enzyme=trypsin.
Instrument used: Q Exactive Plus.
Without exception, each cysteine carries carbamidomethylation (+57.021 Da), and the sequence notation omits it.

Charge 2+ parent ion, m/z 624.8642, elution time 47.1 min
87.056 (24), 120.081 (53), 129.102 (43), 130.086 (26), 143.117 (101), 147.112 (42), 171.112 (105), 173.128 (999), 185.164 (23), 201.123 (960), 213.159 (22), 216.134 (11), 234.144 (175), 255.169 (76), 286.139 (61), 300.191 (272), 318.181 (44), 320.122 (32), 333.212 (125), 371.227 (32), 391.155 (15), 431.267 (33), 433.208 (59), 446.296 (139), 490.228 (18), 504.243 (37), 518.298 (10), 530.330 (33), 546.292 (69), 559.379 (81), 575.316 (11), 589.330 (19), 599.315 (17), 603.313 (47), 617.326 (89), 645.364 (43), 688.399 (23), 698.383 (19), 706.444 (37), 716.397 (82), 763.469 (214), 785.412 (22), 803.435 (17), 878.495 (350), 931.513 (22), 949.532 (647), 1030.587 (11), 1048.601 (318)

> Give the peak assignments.
173.128 is a_2 | 201.123 is b_2 | 949.532 is y_9 | 878.495 is y_8 | 1048.601 is y_10 | 300.191 is b_3 | 763.469 is y_7 | 234.144 is y_2 | 446.296 is y_4 | 333.212 is y_3 | 171.112 is int. VA | 143.117 is int. VA-28 | 559.379 is y_5 | 286.139 is int. VAD | 433.208 is int. DGFL | 120.081 is immonium F | 318.181 is int. GFL | 129.102 is y_1-18 | 147.112 is y_1 | 706.444 is y_6 | 431.267 is int. GFLL | 320.122 is int. DGF | 371.227 is b_4 | 130.086 is y_1-17 | 185.164 is int. LV-28 | 931.513 is y_9-18 | 785.412 is b_8-18 | 213.159 is int. LV | 216.134 is y_2-18 | 1030.587 is y_10-18

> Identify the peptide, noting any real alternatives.
- SLVADGFLLVSK, confident

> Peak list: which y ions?
y1, y2, y3, y4, y5, y6, y7, y8, y9 and y10.